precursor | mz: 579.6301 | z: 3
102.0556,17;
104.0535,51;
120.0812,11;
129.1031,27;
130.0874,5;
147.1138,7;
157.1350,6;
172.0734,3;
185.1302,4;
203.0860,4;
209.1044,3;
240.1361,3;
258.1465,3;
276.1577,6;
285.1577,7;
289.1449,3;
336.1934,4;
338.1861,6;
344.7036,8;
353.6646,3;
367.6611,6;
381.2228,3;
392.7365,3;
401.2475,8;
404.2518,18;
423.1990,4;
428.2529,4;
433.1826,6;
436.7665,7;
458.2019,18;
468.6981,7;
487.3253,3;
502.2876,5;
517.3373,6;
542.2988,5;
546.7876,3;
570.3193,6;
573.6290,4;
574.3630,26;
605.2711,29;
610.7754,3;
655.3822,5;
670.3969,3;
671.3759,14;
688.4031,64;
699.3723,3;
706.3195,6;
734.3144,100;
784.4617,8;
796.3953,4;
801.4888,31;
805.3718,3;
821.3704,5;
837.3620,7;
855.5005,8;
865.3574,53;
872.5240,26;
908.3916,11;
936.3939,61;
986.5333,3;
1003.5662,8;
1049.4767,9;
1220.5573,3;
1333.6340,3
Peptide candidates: {"DRADFEMALNGIKEK": "99%"}
Formula: C74H121N21O25S | Calculated mass: 1735.8563 Da | Precursor error: +7.0 ppm | Intensity explained: 90% | Bond coverage: 11 of 14 | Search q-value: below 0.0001 | Observed mass: 1735.868 Da | Order taken from the database: D1-D4
Labelled peaks:
E immonium	102.0556
M immonium	104.0535
F immonium	120.0812
y1-H2O	129.1031
y1-NH3	130.0874
y1	147.1138
int(AL-CO)	157.1350
int(NG)	172.0734
int(AL)	185.1302
int(MA)	203.0860
y2-H2O	258.1465
y2	276.1577
int(LNG)	285.1577
y6-NH3++	336.1934
y6++	344.7036
b6++	367.6611
y7-NH3++	392.7365
y7++	401.2475
y3	404.2518
y8-NH3++	428.2529
b7++	433.1826
y8++	436.7665
b4	458.2019
b8++	468.6981
y9++	502.2876
y4	517.3373
precursor-H2O+++	573.6290
y5	574.3630
b5	605.2711
b11++	610.7754
y6-H2O	670.3969
y6-NH3	671.3759
y6	688.4031
a6	706.3195
b6	734.3144
y7-NH3	784.4617
y7	801.4888
a7	837.3620
y8-NH3	855.5005
b7	865.3574
y8	872.5240
b8	936.3939
y9-NH3	986.5333
y9	1003.5662
b9	1049.4767
b12	1333.6340

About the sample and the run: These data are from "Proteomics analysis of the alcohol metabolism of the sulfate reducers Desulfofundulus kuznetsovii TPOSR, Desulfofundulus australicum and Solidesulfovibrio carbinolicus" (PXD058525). The sample: material: cells; genotype: wild type; treatment: electron donor: ethanol; dose: 20 mM; medium: sulfate basal medium with cobalt and vitamin B12; time: mid-exponential phase. Peptides were produced with trypsin as the protease. Recorded with HCD fragmentation (instrument: Orbitrap Exploris 480).